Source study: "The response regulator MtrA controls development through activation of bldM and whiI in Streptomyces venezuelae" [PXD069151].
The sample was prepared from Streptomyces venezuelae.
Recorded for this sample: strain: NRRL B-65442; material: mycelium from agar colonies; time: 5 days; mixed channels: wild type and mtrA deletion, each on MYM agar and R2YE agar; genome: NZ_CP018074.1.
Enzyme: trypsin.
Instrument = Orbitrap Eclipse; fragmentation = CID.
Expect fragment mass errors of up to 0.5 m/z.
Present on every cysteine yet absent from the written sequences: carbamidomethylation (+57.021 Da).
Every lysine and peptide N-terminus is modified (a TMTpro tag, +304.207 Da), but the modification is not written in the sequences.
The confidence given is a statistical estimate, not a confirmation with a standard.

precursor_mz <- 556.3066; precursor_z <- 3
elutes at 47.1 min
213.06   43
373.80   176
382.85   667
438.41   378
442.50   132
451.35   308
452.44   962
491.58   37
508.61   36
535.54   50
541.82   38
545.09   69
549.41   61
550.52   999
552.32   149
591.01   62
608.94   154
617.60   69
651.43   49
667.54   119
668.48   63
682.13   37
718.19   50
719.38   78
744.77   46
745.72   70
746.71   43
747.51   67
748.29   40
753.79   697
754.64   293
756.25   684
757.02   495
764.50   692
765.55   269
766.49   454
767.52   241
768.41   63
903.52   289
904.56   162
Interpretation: FGAADHPDTK
Est. probability: 99%
Modified residues: only the fixed ones
Molecular formula: C62[13C]14H117N15[15N]4O22
Calculated mass: 1665.8972 Da
Protein's organism: Streptomyces venezuelae
Precursor neutral mass: 1665.898 Da
Order not shown by the fragments: F1-A4
Fragment assignments: [(451.35, "y1"), (552.32, "y2"), (667.54, "y3"), (764.50, "y4"), (382.85, "y4(2+)"), (651.43, "b4"), (766.49, "b5"), (903.52, "b6"), (452.44, "b6(2+)"), (747.51, "y4-NH3"), (442.50, "y5-H2O(2+)"), (549.41, "b8-H2O(2+)"), (550.52, "precursor-H2O(3+)"), (668.48, "y3+i"), (765.55, "y4+i"), (767.52, "b5+i"), (904.56, "b6+i")]